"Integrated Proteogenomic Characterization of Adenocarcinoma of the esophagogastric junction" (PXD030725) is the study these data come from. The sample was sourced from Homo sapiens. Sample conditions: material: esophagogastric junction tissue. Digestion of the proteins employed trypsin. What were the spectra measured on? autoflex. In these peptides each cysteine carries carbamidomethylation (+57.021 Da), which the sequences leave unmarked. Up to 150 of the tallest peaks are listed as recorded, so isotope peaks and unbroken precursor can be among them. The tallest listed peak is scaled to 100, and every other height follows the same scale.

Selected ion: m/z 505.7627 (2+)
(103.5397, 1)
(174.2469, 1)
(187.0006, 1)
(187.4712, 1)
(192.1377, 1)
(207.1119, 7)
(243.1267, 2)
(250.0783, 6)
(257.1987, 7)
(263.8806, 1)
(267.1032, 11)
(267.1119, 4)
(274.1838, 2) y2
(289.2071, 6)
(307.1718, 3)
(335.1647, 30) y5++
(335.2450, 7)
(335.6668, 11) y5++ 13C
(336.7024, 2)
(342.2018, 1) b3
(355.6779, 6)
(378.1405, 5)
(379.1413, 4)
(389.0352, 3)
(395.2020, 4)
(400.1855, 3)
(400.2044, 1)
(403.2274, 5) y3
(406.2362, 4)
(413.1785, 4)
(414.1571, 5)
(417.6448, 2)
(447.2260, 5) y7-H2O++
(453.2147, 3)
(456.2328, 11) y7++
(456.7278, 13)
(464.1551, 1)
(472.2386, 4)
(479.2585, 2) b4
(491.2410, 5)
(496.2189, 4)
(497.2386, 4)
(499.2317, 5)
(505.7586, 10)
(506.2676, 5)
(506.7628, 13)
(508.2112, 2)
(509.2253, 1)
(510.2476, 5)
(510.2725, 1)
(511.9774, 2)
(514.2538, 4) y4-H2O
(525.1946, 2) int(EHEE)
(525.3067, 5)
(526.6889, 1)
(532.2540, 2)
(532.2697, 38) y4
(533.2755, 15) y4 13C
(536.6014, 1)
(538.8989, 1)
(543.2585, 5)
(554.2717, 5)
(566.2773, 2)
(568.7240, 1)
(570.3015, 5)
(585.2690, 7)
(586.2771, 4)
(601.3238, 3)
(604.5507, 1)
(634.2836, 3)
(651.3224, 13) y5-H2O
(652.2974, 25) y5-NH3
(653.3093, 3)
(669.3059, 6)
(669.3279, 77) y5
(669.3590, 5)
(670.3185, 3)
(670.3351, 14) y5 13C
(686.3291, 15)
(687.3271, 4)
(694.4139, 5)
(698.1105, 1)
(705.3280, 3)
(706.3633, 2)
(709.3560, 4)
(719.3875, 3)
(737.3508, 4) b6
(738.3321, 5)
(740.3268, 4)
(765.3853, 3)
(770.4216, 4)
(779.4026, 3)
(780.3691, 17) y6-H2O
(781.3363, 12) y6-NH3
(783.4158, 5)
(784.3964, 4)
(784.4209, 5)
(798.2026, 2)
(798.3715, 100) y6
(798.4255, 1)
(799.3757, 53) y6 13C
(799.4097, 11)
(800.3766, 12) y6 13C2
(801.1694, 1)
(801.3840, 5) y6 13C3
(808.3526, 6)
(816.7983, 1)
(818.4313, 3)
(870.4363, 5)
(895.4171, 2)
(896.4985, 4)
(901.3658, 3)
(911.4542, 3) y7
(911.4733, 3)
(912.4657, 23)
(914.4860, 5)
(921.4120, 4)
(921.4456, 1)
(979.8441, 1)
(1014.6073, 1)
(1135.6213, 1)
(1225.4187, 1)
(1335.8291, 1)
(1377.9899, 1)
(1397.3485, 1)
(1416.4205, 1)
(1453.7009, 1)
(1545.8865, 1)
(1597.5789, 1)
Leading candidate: VLEHEEVR
Confidence: secure, 99%
Not ruled out: n/a
PTMs: none | Chemical formula: C43H71N13O15 | Calculated monoisotopic mass: 1009.5193 Da | Mass error: -8.3 ppm | Cleavages seen: 6 of 7 | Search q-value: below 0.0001 | Protein match: Coatomer subunit gamma-1 (COPG1, Q9Y678) | Taxon: Homo sapiens | Measured neutral mass: 1009.511 Da | Specificity: one end was not made by the enzyme | Stretches of unproven order: V7-R8